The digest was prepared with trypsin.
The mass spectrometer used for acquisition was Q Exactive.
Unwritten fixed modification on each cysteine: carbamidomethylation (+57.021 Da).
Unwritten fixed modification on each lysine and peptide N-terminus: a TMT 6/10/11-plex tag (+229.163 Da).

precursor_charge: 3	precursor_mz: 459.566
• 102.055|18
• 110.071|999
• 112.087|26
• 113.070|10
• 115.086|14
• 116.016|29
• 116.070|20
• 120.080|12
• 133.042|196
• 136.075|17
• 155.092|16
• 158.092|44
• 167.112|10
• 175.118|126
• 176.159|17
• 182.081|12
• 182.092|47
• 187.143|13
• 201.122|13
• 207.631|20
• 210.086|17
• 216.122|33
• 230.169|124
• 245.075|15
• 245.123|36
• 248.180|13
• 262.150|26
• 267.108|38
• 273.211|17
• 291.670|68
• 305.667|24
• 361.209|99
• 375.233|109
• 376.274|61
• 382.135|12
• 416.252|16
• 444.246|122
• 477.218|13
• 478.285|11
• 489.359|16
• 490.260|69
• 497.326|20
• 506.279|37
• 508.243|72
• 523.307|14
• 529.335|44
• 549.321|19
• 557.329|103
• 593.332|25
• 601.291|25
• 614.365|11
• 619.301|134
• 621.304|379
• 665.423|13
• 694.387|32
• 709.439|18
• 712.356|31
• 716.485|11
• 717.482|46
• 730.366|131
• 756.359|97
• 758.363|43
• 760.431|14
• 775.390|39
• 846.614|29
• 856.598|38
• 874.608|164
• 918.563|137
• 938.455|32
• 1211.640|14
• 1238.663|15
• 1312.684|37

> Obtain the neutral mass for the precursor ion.
It is 1375.676 Da, since (m/z − 1.00728) × 3 gives that value.

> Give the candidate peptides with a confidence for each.
MM[+15.9949]IHEDLSR
Confidence: 98%

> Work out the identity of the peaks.
imm H 110.07; y5 619.30; y1 175.12; tag ion 230.17; b2-CH4SO 444.25; y3 375.23; b3-CH4SO 557.33; b1 361.21; y6 756.36; b2 508.24; y4 490.26; y1-NH3 158.09; internal-HE 267.11; y2-NH3 245.12; b6-CH4SO 938.46; b4-CH4SO 694.39; imm R-NH3 112.09; y2 262.15; a3 593.33; y5-H2O 601.29; imm E 102.06; internal-ED 245.08; internal-LS 201.12; internal-HED 382.14

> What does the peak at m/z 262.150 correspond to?
The ion at m/z 262.150 is y2, corresponding to the last 2 residues (SR), charge 1+.

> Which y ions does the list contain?
y1, y2, y3, y4, y5 and y6.